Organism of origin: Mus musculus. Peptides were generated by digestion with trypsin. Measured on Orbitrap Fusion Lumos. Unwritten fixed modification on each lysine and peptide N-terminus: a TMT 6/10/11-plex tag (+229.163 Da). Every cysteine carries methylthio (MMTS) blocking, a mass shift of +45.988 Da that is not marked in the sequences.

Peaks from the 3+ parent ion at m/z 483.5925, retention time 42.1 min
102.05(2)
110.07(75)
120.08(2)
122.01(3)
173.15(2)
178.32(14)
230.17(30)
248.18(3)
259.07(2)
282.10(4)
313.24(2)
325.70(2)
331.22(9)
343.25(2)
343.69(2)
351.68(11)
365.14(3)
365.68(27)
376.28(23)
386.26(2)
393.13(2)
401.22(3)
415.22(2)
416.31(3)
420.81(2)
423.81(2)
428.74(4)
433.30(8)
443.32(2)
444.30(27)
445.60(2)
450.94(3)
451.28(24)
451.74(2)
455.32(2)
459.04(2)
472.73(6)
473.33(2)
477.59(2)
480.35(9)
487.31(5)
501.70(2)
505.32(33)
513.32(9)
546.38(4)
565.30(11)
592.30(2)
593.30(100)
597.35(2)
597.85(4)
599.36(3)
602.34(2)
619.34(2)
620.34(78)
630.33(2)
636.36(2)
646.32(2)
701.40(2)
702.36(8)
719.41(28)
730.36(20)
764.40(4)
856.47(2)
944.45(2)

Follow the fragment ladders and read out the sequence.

The 3+ precursor at m/z 483.5925 corresponds to a neutral mass of 1447.756 Da.

y ladder as read from the C-terminus, with water plus a proton (19.018) as the base:
y1 376.28: +357.26 = K(+229.16)
y2 505.32: +129.04 = E
y3 620.34: +115.02 = D
y4 719.41: +99.07 = V
y5 856.47: +137.06 = H
Gap between the last y ion and the whole peptide (MH+): 592.29 = an unresolved gap

b series (read from the N-terminus; start 1.007, a proton):
b1 331.22: +330.21 = T with the terminal +229.16
b2 444.30: +113.08 = L/I
b3 593.30: +149.00 = C(+45.99)
b4 730.36: +137.06 = H
b6 944.45: +214.09 = tentatively D + V, order unknown
From the last b ion up to MH+ less water: 486.30 = tentatively E + K(+229.16), order unknown

The peptide in the match is TICHVDEK, at 1447.757 Da by calculation. Telling L from I takes more than these masses.

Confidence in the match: 99%
Fragment annotation:
- b3, 593.30
- y3, 620.34
- H immonium, 110.07
- y2, 505.32
- intact tag, 230.17
- y4, 719.41
- b2, 444.30
- b4++, 365.68
- y1, 376.28
- b4, 730.36
- a3, 565.30
- b1, 331.22
- a4, 702.36
- b6++, 472.73
- y2-H2O, 487.31
- y5++, 428.74
- a2, 416.31
- y3-H2O, 602.34
- b6, 944.45
- y5, 856.47
- b5++, 415.22
- E immonium, 102.05
- parent-H2O+++, 477.59
- y4-H2O, 701.40